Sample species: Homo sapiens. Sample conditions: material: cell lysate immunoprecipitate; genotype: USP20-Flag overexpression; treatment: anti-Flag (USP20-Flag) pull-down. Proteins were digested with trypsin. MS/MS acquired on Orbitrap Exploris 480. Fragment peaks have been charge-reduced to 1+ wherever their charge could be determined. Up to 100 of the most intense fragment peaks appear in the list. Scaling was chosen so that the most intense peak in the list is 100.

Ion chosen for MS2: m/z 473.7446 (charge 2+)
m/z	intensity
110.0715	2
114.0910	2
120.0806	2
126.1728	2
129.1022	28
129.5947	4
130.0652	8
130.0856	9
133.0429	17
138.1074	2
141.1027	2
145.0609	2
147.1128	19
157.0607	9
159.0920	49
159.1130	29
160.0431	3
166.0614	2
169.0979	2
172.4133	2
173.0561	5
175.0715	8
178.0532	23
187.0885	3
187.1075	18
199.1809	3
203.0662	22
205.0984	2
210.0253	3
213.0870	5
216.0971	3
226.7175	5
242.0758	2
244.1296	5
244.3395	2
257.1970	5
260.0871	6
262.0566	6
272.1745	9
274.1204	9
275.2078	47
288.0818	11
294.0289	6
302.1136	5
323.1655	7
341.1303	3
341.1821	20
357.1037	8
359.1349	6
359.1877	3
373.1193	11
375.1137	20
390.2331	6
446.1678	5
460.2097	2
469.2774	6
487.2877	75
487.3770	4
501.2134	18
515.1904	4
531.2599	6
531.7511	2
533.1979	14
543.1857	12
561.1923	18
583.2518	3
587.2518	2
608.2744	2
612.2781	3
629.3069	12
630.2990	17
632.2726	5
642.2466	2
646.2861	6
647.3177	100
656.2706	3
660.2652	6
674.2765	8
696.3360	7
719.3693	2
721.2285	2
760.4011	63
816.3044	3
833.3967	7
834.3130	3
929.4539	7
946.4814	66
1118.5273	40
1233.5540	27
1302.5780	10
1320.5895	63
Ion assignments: 129.10 is y1-H2O+, 130.09 is y1-NH3+, 133.04 is imm(C(cam)), 147.11 is y1+, 159.09 is imm(W), 257.20 is y2-H2O+, 272.17 is a2+, 275.21 is y2+, 341.18 is internal-PDK, 373.12 is internal-C(cam)PD, 390.23 is y3+, 469.28 is y4-H2O+, 487.29 is y4+, 501.21 is internal-C(cam)PDK, 629.31 is y5-H2O+, 647.32 is y5+, 760.40 is y6+, 946.48 is precursor+
Leading candidate: WIC(cam)PDKK
P(correct): 0.99
Theoretical neutral mass: 945.4742 Da
Intensity explained: 50%
Bonds covered: 6 of 6
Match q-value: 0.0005
Source protein: Zinc finger Ran-binding domain-containing protein 2 (ZRANB2, O95218)
Location: 13-19
Taxon: Homo sapiens
Neutral mass: 945.475 Da
Peptide ends: one end was not made by the enzyme